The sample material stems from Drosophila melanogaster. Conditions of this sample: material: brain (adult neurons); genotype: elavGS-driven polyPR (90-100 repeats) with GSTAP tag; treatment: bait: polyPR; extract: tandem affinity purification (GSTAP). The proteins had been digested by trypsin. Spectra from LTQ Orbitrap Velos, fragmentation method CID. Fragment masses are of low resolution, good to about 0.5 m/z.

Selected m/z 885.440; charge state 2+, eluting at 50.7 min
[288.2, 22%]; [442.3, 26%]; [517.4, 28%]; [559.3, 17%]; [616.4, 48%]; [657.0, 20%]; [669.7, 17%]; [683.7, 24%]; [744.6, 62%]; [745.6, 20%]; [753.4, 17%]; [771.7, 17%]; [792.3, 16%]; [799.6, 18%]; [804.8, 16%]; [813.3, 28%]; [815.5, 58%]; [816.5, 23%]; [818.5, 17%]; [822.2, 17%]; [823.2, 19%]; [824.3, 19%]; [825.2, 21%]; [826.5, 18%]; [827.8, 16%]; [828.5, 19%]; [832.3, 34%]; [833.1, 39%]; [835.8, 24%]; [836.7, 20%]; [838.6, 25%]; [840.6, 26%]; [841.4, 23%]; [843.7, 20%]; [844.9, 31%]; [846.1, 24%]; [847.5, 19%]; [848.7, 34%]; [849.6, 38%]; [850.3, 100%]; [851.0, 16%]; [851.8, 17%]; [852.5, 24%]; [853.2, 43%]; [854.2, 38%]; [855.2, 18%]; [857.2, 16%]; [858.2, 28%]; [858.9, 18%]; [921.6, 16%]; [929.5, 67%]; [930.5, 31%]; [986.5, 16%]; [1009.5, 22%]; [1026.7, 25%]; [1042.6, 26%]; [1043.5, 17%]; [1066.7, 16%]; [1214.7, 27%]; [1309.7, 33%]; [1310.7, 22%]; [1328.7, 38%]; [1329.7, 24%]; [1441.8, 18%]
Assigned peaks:
y2: 288.2
y4: 517.4
y5: 616.4
y6: 744.6
y7: 815.5
y8: 929.5
y9: 1042.6
y10: 1214.7
y11: 1328.7
y12: 1441.8
y14(2+): 850.3
b4: 442.3
b9: 1026.7
b9-17: 1009.5
y6 isotope: 745.6
y7 isotope: 816.5
y8 isotope: 930.5
y9 isotope: 1043.5
y11 isotope: 1329.7
Candidates:
* AQEIND[Carbamidomethyl]LNAQVNDLR | strong, 90%
Mods: carbamidomethylation on D6; Formula: C72H120N24O28; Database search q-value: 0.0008; From protein: Isoform 7 of Troponin I (wupA, P36188-8); Residues: 121-135; Organism: Drosophila melanogaster; Observed mass: 1768.865 Da; Residues the ladder does not order: Q2-E3, N12-D13, L14-R15